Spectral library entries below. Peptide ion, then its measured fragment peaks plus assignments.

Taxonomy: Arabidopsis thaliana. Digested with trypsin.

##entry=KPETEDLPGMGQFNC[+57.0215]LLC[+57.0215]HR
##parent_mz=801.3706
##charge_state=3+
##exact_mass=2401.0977
147.1135 ... 6; 155.0806 ... 6 PG internal; 167.6415 ... 6; 175.1189 ... 22 y1; 186.9341 ... 7
207.5522 ... 6; 226.1556 ... 13 b2; 312.1773 ... 21 y2; 337.1877 ... 10 b3-H2O; 360.1709 ... 15
400.7551 ... 10; 461.2168 ... 11; 471.2030 ... 16 PGMGQ internal; 472.2081 ... 54 y3; 474.2027 ... 16
538.9099 ... 11; 560.7622 ... 12; 585.2886 ... 48 b5; 612.2538 ... 16; 642.2996 ... 13 b12(2+)
652.8034 ... 21 y10(2+); 698.3758 ... 28 y5; 700.3087 ... 12 b6; 717.3419 ... 12; 759.3486 ... 20
795.3602 ... 100 y13(2+); 813.3945 ... 68 b7; 836.3866 ... 14; 852.4050 ... 26; 858.4061 ... 42 y6
967.4694 ... 53 b9; 972.4480 ... 68 y7; 1009.3618 ... 20; 1024.9657 ... 15; 1084.4884 ... 18
1098.5166 ... 21 b10; 1119.5117 ... 55 y8; 1137.5137 ... 36 y19(2+); 1155.5317 ... 17 b11; 1248.5820 ... 14
1304.6028 ... 11 y10
$$$$
Est. probability: 99%

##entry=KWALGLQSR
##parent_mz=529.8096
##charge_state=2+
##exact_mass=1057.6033
147.1133 ... 2; 151.0878 ... 3; 155.1181 ... 3; 159.0919 ... 13 W immonium; 168.1137 ... 4
170.0609 ... 6; 171.0890 ... 4; 175.1196 ... 7 y1; 187.1434 ... 3; 197.1645 ... 2
258.1238 ... 3 WA internal; 265.0952 ... 3; 270.1606 ... 6; 287.1877 ... 3 a2; 298.1583 ... 17 b2-NH3
315.1828 ... 4 b2; 381.8170 ... 3; 397.7986 ... 4; 415.8094 ... 4; 420.0320 ... 4
503.2922 ... 4 y4; 521.3000 ... 9 p-NH3(2+); 560.3145 ... 27 y5; 570.3130 ... 5; 641.4121 ... 4
673.3993 ... 36 y6; 692.8245 ... 5; 744.4367 ... 100 y7; 913.4980 ... 4 y8-NH3; 930.5171 ... 76 y8
$$$$
Est. probability: 99%